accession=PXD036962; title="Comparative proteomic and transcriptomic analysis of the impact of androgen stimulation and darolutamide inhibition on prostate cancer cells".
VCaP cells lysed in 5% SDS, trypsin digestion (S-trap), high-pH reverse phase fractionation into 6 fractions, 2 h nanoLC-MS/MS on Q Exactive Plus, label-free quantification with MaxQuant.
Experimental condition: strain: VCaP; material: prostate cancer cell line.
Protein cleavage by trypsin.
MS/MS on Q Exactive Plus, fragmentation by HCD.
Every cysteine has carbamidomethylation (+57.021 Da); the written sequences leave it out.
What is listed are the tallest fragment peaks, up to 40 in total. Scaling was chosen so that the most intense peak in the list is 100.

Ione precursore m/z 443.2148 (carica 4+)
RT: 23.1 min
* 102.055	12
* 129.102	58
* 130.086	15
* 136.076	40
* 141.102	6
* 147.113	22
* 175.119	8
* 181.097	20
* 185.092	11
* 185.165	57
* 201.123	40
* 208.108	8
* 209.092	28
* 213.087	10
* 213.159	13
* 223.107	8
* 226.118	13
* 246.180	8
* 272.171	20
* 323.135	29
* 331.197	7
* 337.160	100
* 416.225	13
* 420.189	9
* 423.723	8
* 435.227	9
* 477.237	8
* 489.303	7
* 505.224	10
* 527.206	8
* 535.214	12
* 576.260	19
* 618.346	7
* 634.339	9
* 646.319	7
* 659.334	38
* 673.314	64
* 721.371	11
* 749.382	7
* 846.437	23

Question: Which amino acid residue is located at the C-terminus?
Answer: Residue: lysine (K).

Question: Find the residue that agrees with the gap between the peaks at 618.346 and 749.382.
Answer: Subtraction gives 131.036, which matches the residue mass of methionine (M) (131.040).

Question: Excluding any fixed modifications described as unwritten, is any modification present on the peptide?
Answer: No, there is none to report.

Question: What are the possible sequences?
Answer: QPDPDENKPMEDKVK, probability 0.99

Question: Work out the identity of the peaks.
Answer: y1-H2O (129.102); b3-H2O (323.135); b2-NH3 (209.092); y7 (846.437); y1 (147.113); y1-NH3 (130.086); b2 (226.118); b5-H2O (535.214); Imm-E (102.055); b4-H2O (420.189); b2-H2O (208.108); y7++ (423.723); y2 (246.180); y12+++ (477.237); y6 (749.382); y5 (618.346); y4 (489.303)

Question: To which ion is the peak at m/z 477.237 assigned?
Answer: m/z 477.237: y12+++, the last 12 residues (PDENKPMEDKVK), charge 3+.

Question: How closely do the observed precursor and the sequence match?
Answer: That is an error of 0.0 ppm, since the calculated m/z is 443.2148.